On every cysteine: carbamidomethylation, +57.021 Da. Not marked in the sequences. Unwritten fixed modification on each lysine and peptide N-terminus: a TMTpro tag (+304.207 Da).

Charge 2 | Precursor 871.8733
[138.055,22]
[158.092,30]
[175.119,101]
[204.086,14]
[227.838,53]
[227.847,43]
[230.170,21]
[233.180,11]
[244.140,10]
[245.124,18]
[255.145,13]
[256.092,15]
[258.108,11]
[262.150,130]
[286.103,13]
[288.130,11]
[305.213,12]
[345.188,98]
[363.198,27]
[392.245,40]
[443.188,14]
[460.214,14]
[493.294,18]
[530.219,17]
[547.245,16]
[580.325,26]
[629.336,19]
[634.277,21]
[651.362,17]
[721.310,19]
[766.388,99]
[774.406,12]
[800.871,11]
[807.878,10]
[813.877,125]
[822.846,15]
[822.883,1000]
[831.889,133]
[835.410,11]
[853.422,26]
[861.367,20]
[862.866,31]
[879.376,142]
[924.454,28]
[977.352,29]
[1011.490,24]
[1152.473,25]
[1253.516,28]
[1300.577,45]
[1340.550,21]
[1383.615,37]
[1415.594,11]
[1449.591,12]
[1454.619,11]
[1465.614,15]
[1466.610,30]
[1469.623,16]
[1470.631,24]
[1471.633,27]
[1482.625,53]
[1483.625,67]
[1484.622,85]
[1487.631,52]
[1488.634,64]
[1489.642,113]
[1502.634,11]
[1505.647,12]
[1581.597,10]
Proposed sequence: STSADSASSSDT[+79.9663]SR
Confidence: 0.85
Runners-up: STSADSASSS[+79.9663]DTSR, probability 0.05; STSADSASSSDTS[+79.9663]R, probability 0.05
Elemental formula: C57[13C]7H109N18[15N]2O34P
Share of listed intensity explained: 62%
Source protein: Serine/arginine repetitive matrix protein 2 (SRRM2, Q9UQ35)
Position in protein: 263-276
Species: Homo sapiens
Order not shown by the fragments: S9-D11
Marked peaks (best match):
158.09 y1-NH3
175.12 y1
244.14 y2-H2O
245.12 y2-NH3
262.15 y2
305.21 tag ion
345.19 y3-H3PO4
392.25 b1
460.21 y4-H3PO4
493.29 b2
547.25 y5-H3PO4
580.33 b3
634.28 y6-H3PO4
651.36 b4
721.31 y7-H3PO4
766.39 b5
822.88 precursor-H3PO4++
835.41 b6-H2O
853.42 b6
862.87 precursor-H2O++
879.38 y9-H3PO4
924.45 b7
977.35 y9
1011.49 b8
1152.47 y12-H3PO4
1253.52 y13-H3PO4
1300.58 b11
1383.62 b12-H3PO4

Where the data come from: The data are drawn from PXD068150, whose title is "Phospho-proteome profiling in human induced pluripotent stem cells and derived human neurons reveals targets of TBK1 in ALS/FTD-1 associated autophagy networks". Species of origin: Homo sapiens. The proteins underwent trypsin digestion. Precursors were fragmented using HCD.